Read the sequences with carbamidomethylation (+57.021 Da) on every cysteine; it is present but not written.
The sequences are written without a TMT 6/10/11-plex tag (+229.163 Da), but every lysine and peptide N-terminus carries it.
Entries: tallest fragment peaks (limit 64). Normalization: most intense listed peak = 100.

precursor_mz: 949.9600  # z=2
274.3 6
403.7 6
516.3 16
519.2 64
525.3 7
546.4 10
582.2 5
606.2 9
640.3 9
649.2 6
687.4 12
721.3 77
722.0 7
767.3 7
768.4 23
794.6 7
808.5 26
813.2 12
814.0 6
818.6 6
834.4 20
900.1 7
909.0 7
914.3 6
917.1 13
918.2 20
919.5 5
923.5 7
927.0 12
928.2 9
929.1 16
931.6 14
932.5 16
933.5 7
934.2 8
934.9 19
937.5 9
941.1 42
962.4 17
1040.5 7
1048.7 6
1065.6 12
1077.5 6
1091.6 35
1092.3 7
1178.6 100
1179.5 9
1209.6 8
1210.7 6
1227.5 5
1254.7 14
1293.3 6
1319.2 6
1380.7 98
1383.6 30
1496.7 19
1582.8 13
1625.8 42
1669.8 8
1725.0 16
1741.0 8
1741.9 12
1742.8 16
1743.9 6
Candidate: SSDSDLQEYELEVR (high)
Mods: only the fixed ones | Elemental formula: C77[13C]4H128N19[15N]O32 | Monoisotopic mass: 1897.9108 Da | Precursor error: -2.8 ppm | Share of listed intensity explained: 64% | Bond coverage: 12 of 13 | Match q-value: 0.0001 | Protein match: Fibronectin type III domain containing 3B (Fndc3b, A0ABK0LL52) | Order taken from the database: S2-D3
Peaks accounted for: 274.3 [y2]; 516.3 [y4]; 808.5 [y6]; 937.5 [y7]; 1065.6 [y8]; 1178.6 [y9]; 1380.7 [y11]; 1582.8 [y13]; 519.2 [b3]; 606.2 [b4]; 721.3 [b5]; 834.4 [b6]; 962.4 [b7]; 1091.6 [b8]; 1254.7 [b9]; 1383.6 [b10]; 1496.7 [b11]; 1625.8 [b12]; 1725.0 [b13]; 919.5 [y7-18]; 1048.7 [y8-17]; 941.1 [precursor-18^2+]; 1179.5 [y9 isotope]

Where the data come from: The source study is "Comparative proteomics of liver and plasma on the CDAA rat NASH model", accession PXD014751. Source organism: Rattus norvegicus. The sample: strain: Han Wistar (RjHan:WI); time: 12 weeks on diet; diet: CDAA and CSAA animals mixed in one TMT plex. The enzyme used for digestion was trypsin. Fragment spectra were generated by CID and measured on Orbitrap Fusion Lumos. Fragment tolerance: 0.5 m/z.